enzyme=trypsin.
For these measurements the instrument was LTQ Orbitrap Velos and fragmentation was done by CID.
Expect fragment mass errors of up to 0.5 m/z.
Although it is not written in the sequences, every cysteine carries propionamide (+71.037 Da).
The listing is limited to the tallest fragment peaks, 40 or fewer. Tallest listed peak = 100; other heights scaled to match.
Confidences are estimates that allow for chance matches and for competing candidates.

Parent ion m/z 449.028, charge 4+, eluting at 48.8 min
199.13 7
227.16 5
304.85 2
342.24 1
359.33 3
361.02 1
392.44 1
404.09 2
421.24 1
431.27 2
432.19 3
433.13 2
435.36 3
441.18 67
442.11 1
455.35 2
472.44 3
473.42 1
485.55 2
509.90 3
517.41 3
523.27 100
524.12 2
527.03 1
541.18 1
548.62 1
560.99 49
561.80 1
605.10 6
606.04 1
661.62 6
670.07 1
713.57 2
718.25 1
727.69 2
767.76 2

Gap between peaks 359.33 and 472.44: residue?
Between the peaks lies a gap of 113.11, matching leucine or isoleucine (L/I), for which the residue mass is 113.08.

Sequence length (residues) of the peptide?
It contains 15 residues.

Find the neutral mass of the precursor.
Neutral mass: 1792.083 Da; formula: (m/z − 1.00728) × 4.

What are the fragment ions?
359.33 is y3 +VLK, 472.44 is y4 +I, 727.69 is y12^2, 523.27 is y13^3 +I, 560.99 is y14^3 +I, 227.16 is b2 +II, 605.10 is b10^2, 441.18 is y11-H2O^3 or b11^3, 473.42 is y4 13C

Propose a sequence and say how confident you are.
IIIDEKRPDQIIVLK
Match confidence: very strong